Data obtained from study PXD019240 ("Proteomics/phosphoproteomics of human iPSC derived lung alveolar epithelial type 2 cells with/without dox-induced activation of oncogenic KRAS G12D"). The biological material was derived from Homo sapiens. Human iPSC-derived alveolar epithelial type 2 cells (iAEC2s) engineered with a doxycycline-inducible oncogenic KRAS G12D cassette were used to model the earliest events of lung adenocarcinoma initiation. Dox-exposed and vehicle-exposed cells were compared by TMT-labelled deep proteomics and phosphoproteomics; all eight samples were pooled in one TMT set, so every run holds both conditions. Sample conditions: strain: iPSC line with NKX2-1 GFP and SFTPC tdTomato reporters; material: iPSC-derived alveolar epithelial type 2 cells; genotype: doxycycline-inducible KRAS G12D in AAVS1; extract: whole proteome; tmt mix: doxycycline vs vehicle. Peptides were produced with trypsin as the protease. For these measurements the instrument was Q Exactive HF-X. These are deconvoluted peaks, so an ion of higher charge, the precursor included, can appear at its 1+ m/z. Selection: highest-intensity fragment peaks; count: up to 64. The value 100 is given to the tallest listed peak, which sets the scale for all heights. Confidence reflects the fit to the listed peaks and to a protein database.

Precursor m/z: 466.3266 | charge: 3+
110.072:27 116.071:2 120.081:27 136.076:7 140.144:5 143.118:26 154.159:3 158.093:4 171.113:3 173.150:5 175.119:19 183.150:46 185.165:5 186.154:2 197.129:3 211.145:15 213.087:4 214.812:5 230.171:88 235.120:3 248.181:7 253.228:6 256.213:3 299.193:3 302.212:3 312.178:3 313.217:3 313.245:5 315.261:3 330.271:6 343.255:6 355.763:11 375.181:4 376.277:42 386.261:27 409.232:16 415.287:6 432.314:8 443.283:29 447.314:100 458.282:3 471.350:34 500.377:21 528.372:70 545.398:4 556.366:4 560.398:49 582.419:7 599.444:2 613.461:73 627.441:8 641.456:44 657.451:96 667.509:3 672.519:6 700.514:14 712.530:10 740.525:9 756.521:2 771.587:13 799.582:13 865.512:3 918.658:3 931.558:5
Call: LK(tmt)GIVPLAK(tmt)
Confidence in the match: secure
Precursor mass error: -0.2 ppm; Share of listed intensity explained: 69%; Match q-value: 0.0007; From protein: Protein disulfide-isomerase A3 (PDIA3, P30101)
Peaks accounted for:
ion	m/z
y1	376.277
y2	447.314
y3	560.398
y4	657.451
y5	756.521
b2	471.350
b3	528.372
b4	641.456
b5	740.525
a3	500.377
a4	613.461
a5	712.530
internal GI-CO	143.118
internal GI	171.113
internal PL-CO	183.150
internal VP	197.129
internal PL	211.145
internal K(tmt)G	415.287
internal K(tmt)GIV	627.441
intact tag	230.171